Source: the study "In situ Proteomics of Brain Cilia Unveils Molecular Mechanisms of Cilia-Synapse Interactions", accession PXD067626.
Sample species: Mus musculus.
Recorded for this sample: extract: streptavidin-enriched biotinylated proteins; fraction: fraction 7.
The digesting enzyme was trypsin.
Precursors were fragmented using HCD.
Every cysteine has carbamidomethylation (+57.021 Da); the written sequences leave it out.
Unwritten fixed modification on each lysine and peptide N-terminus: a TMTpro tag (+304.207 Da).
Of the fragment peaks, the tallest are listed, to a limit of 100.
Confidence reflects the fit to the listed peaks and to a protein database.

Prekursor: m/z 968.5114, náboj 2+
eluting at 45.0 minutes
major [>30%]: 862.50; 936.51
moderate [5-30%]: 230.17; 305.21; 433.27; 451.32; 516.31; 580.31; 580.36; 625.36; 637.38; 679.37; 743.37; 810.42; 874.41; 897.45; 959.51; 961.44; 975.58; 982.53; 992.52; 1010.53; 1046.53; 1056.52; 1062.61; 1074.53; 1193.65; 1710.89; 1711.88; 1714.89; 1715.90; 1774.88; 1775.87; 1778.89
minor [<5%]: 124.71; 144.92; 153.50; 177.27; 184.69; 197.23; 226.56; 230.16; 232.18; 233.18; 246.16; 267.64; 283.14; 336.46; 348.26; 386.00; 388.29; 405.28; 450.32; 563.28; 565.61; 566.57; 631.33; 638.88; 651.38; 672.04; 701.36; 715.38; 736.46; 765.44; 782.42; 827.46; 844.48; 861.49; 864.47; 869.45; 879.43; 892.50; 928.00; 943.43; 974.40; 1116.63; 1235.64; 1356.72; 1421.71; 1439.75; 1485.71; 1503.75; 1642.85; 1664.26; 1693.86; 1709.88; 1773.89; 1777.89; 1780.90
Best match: QM(ox)YMSLPQGEK - high
PTMs: oxidation on M2
Molecular formula: C72[13C]14H140N16[15N]4O25S2
Mass error: -0.4 ppm
Intensity explained: 68%
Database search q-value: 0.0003
Precursor neutral mass: 1935.008 Da
Order taken from the database: none
Ion assignments:
| m/z | ion |
|---|---|
| 283.14 | int. PQG |
| 305.21 | tag ion |
| 405.28 | a1 |
| 433.27 | b1 |
| 451.32 | y1 |
| 516.31 | b2-CH4SO |
| 563.28 | b2-NH3 |
| 580.31 | b2 |
| 580.36 | y2 |
| 637.38 | y3 |
| 679.37 | b3-CH4SO |
| 715.38 | a3 |
| 743.37 | b3 |
| 765.44 | y4 |
| 810.42 | b4-CH4SO |
| 844.48 | y5-H2O |
| 862.50 | y5 |
| 874.41 | b4 |
| 897.45 | b5-CH4SO |
| 936.51 | precursor-CH4SO²⁺ |
| 943.43 | b5-H2O |
| 959.51 | precursor-H2O²⁺ |
| 961.44 | b5 |
| 975.58 | y6 |
| 1010.53 | b6-CH4SO |
| 1046.53 | a6 |
| 1056.52 | b6-H2O |
| 1062.61 | y7 |
| 1074.53 | b6 |
| 1193.65 | y8 |
| 1235.64 | b8-CH4SO |
| 1356.72 | y9 |
| 1421.71 | b10-CH4SO |
| 1439.75 | y10-CH4SO |
| 1485.71 | b10 |
| 1503.75 | y10 |